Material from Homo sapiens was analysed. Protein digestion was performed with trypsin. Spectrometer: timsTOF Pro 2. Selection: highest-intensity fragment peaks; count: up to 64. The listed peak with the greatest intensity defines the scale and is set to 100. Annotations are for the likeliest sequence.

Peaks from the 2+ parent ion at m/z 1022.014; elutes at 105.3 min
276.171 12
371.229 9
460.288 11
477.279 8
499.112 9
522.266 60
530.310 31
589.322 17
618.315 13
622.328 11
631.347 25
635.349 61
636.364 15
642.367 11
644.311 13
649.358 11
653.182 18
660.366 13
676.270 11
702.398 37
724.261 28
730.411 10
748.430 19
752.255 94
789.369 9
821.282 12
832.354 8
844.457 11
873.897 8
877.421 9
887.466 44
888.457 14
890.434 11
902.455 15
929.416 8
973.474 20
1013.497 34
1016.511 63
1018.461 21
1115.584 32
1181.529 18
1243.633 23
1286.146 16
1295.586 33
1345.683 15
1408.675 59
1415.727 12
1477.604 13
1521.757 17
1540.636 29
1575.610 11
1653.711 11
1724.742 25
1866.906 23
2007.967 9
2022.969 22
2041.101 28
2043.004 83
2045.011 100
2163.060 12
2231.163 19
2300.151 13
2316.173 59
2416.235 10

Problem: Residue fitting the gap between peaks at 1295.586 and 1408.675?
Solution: Taking the difference yields 113.089, in agreement with leucine or isoleucine (L/I), residue mass 113.084.

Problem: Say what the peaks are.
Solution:
| m/z | ion |
|---|---|
| 276.17 | y2 |
| 460.29 | y4 |
| 522.27 | b5 |
| 589.32 | y5 |
| 618.32 | b6-NH3 |
| 635.35 | b6 |
| 642.37 | y6-H2O |
| 660.37 | y6 |
| 730.41 | b7-H2O |
| 748.43 | b7 |
| 844.46 | b8-H2O |
| 890.43 | y8 |
| 1013.50 | prec-NH3++ |
| 1018.46 | y9 |
| 1181.53 | y10 |
| 1295.59 | y11 |
| 1408.68 | y12 |
| 1521.76 | y13 |
| 2043.00 | prec |

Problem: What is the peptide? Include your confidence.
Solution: HAVVN[+0.9840]LINYQDDAELATR - high, 85%

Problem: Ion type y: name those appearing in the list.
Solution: y2, y4, y5, y6, y8, y9, y10, y11, y12 and y13.

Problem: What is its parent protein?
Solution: Catenin beta-1 (CTNNB1, P35222), residues 134 to 151.

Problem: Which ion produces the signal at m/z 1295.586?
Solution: m/z 1295.586: y11, the last 11 residues (NYQDDAELATR), charge 1+.

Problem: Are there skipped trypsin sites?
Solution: No missed cleavages.